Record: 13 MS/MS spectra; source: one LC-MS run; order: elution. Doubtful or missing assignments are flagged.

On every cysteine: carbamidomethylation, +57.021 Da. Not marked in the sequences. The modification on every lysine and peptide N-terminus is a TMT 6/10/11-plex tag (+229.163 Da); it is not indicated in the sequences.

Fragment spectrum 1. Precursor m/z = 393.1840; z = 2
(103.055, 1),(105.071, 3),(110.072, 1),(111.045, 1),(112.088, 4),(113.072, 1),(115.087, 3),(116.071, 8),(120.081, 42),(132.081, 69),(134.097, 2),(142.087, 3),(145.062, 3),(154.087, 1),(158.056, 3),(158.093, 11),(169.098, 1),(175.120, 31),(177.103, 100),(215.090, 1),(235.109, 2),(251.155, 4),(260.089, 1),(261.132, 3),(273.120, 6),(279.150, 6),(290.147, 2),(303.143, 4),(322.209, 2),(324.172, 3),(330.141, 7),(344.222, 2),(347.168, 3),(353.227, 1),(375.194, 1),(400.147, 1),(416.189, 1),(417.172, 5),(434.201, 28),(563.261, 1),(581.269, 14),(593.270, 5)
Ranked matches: no reliable match

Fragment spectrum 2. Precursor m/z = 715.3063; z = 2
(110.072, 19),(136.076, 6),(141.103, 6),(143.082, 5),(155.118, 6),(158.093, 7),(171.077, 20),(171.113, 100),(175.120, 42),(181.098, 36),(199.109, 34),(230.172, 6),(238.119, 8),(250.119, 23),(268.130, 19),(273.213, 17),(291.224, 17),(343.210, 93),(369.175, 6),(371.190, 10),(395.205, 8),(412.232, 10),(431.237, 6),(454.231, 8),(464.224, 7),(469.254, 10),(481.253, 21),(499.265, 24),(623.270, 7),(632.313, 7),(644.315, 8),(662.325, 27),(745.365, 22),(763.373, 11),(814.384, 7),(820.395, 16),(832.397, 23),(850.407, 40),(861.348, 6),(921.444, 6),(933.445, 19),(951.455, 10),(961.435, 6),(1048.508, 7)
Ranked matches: no reliable match

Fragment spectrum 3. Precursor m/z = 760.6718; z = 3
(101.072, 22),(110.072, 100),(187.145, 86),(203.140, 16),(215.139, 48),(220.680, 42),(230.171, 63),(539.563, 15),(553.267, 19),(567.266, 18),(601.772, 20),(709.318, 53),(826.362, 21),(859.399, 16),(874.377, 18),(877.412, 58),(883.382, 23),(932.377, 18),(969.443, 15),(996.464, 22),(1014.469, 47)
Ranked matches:
* TAGSSEDHHS[Phospho]SQTDNITLA (prob. 30%)
* TAGSSEDHHSS[Phospho]QTDNITLA (prob. 30%)
* TAGSSEDHHSSQT[Phospho]DNITLA (prob. 20%)
The doubt is over which residue is modified.
Source protein: P2Y purinoceptor 13 (P2ry13, Q9D8I2); Taxon: Mus musculus
Peak annotations, assuming the first: y2 +LA 203.140; b7 877.412; b8 +H 1014.469; b15(2+) 932.377; b7-18 859.399; b8-18 996.464; b9-18(2+) 567.266; b14-98(2+) 826.362; b15-98(2+) 883.382; internal IT-28 187.145; internal IT 215.139; immonium Q 101.072; immonium H 110.072; intact tag 230.171

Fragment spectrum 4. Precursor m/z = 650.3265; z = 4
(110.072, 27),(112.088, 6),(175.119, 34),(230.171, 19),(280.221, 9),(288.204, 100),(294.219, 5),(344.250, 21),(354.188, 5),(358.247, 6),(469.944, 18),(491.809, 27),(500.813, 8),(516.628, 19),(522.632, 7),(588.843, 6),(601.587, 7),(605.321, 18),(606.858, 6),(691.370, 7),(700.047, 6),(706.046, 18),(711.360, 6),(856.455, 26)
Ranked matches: no reliable match

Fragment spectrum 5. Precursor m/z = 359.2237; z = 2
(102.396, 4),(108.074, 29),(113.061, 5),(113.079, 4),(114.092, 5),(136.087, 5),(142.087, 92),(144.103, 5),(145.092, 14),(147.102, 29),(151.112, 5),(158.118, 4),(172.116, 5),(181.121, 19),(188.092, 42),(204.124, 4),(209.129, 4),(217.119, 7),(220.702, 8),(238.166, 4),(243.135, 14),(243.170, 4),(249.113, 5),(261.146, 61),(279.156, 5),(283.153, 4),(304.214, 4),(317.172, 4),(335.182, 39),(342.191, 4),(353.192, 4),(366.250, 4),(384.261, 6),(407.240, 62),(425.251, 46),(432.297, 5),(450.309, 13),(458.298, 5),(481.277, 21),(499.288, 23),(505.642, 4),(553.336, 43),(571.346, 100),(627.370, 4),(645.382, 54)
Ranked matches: no confident match

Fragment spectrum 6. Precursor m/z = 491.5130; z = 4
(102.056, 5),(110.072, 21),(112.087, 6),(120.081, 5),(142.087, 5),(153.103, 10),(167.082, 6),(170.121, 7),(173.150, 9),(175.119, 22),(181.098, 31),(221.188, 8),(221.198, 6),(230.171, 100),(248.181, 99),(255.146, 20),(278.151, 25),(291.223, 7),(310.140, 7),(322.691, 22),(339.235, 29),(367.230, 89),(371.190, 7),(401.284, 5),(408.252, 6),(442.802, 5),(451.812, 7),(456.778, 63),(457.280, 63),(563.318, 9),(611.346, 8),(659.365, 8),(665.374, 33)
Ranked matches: unassigned

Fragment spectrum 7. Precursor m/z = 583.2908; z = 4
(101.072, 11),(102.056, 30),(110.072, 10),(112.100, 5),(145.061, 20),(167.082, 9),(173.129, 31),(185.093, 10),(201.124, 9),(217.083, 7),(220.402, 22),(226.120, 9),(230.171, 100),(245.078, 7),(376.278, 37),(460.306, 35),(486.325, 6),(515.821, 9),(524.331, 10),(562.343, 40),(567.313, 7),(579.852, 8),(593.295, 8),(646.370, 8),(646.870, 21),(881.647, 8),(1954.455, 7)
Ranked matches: unassigned

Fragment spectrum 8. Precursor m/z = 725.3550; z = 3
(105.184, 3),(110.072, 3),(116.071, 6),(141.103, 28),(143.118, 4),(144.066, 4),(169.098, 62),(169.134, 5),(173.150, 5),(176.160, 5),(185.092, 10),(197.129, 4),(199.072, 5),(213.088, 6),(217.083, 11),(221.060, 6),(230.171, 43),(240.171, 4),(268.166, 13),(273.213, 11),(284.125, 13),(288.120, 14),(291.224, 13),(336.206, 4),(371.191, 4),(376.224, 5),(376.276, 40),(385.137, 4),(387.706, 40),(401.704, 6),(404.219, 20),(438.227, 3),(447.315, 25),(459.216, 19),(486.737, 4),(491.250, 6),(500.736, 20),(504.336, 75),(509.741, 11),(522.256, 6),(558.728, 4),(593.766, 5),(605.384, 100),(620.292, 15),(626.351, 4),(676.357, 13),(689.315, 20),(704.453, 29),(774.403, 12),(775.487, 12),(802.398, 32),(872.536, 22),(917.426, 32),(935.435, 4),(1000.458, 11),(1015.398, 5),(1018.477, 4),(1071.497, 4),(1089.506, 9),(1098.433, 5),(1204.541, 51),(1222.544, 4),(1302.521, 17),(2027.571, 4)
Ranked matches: unknown

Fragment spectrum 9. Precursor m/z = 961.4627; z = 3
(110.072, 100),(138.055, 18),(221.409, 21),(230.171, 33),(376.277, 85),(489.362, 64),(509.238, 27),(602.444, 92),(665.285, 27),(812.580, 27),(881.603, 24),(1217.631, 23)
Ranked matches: unidentified

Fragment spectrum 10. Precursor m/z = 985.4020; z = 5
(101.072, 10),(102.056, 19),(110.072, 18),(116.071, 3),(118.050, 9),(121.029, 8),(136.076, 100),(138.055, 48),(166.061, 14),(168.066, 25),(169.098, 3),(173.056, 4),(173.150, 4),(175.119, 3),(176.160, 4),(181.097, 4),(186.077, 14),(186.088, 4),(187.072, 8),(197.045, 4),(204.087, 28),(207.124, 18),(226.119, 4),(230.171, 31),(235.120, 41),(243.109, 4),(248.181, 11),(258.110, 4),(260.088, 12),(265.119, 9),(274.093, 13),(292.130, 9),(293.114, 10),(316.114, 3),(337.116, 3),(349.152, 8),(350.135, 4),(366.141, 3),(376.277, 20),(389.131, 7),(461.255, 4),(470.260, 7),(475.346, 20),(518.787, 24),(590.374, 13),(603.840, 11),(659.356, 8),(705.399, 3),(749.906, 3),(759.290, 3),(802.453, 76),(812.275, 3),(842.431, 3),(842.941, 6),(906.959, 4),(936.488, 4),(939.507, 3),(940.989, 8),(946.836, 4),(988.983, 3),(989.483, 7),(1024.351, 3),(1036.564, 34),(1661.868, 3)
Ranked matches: no peptide assigned

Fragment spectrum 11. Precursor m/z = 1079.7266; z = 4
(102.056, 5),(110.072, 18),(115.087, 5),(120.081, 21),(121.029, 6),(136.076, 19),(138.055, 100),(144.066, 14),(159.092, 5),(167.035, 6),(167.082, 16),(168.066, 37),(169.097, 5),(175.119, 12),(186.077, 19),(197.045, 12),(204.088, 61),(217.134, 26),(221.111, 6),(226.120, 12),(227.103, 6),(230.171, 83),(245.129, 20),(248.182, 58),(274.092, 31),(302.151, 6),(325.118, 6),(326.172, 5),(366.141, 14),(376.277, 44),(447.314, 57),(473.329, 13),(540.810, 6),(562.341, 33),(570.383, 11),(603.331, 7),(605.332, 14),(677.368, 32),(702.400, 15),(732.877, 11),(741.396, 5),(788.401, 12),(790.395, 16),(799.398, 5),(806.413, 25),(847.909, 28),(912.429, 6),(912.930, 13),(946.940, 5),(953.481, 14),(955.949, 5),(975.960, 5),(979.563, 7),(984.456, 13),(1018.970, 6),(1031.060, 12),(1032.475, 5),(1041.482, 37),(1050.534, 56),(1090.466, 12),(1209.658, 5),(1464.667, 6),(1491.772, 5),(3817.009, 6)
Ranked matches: no confident match

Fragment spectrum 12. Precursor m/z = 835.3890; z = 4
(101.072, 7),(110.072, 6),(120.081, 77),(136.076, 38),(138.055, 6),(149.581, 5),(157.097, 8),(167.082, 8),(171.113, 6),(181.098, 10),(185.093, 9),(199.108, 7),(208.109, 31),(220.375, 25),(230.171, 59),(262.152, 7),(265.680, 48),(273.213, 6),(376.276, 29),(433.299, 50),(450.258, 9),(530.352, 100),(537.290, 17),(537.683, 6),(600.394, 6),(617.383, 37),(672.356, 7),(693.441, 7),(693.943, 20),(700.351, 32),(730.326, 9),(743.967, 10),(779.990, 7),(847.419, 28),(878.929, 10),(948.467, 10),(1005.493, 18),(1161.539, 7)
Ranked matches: no confident match

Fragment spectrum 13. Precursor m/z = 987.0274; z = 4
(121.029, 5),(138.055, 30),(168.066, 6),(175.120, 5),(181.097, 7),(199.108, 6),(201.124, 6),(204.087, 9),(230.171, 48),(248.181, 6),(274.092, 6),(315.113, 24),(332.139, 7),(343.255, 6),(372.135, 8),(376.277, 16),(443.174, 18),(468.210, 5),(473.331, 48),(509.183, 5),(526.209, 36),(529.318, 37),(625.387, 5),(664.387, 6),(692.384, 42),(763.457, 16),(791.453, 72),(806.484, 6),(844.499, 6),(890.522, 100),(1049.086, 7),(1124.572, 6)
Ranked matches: no peptide assigned

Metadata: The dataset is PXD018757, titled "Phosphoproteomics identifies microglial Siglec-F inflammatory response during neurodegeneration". The sample derives from Mus musculus. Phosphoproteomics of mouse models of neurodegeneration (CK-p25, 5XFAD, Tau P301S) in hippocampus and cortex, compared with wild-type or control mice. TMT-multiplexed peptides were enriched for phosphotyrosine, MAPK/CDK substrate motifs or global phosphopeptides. The sample was digested using trypsin. Fragmentation technique: HCD.